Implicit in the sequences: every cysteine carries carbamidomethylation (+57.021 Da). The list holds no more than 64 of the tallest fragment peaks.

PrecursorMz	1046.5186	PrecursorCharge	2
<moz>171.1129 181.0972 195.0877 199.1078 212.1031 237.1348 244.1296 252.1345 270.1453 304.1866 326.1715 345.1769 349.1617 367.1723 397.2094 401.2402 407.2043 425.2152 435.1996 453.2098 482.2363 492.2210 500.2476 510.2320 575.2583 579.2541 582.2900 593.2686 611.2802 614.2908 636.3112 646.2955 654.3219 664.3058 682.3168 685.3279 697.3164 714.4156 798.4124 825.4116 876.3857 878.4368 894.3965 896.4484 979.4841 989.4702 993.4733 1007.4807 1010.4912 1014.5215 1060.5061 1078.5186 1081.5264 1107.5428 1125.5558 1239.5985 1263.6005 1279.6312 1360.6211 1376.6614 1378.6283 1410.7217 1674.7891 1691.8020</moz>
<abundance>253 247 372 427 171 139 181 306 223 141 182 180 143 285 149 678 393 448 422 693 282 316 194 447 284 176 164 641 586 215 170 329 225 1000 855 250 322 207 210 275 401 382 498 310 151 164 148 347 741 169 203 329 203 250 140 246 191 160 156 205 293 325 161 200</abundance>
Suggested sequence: ESVHGTAPDIAGQDKANPTAL
Confidence: very high
Close rivals: -
Mods: none; Calculated monoisotopic mass: 2091.0233 Da; Explained intensity: 70%; Bonds covered: 11 of 20; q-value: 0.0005; Protein match: Probable isocitrate dehydrogenase [NAD] subunit alpha, mitochondrial (idha-1, Q93714); Position in protein: 279-299; Species: Caenorhabditis elegans; Residues whose order the peaks leave open: E1-H4, P8-D9, G12-Q13, K15-N17, T19-L21
Fragment matches: [(304.1866, "y3 +TAL"), (401.2402, "y4 +P"), (714.4156, "y7 +KAN"), (1014.5215, "y10 +GQD"), (1410.7217, "y14"), (453.2098, "b4"), (510.2320, "b5 +G"), (611.2802, "b6 +T"), (682.3168, "b7 +A"), (894.3965, "b9 +PD"), (1007.4807, "b10 +I"), (1078.5186, "b11 +A"), (1263.6005, "b13 +GQ"), (1378.6283, "b14 +D"), (1691.8020, "b17 +KAN"), (435.1996, "b4-18"), (492.2210, "b5-18"), (593.2686, "b6-18"), (664.3058, "b7-18"), (876.3857, "b9-18"), (989.4702, "b10-18"), (1060.5061, "b11-18"), (1360.6211, "b14-18"), (1674.7891, "b17-17"), (425.2152, "a4"), (482.2363, "a5"), (654.3219, "a7"), (979.4841, "a10"), (171.1129, "internal PT-28"), (181.0972, "internal PT-18"), (195.0877, "internal HG"), (199.1078, "internal PT"), (212.1031, "internal NP"), (237.1348, "internal VH"), (244.1296, "internal DK"), (252.1345, "internal TAP-18"), (270.1453, "internal TAP"), (326.1715, "internal PDI"), (367.1723, "internal HGTA"), (397.2094, "internal APDI"), (582.2900, "internal PDIAGQ")]

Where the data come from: Source species: Caenorhabditis elegans. The protein sample was treated with chymotrypsin for digestion.